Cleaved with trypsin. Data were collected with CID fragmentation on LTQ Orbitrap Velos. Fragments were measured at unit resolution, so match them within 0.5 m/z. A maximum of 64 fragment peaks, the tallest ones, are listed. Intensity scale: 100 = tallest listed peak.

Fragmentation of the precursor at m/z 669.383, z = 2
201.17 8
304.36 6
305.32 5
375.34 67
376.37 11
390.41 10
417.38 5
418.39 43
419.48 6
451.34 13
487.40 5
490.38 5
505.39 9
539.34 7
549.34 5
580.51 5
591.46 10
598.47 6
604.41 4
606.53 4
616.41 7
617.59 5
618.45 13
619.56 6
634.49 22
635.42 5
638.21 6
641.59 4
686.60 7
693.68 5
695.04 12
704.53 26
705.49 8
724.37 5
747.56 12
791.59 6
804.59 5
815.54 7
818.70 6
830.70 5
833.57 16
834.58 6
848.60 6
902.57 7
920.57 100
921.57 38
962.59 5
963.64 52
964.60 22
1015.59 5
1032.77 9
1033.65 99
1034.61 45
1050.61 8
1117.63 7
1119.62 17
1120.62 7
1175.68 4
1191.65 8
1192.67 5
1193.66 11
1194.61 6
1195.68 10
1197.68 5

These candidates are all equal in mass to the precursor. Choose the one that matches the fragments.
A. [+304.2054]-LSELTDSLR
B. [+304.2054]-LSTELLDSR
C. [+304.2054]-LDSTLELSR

The answer is [+304.2054]-LSELTDSLR, option A. Matched b and y ions: 14 for A, 8 for B and 6 for C.

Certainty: almost certain
Peak annotations: y3 (375.34), y4 (490.38), y5 (591.46), y6 (704.53), y7 (833.57), y7++ (417.38), y8 (920.57), b1 (418.39), b2 (505.39), b3 (634.49), b4 (747.56), b5 (848.60), b6 (963.64), b7 (1050.61), y7-H2O (815.54), y8-H2O (902.57), b2-H2O (487.40), b3-H2O (616.41), b5-H2O (830.70), b7-H2O (1032.77), a1 (390.41), a3 (606.53), y3 isotope (376.37), b1 isotope (419.48), b3 isotope (635.42), y6 isotope (705.49), y7 isotope (834.58), y8 isotope (921.57), b6 isotope (964.60)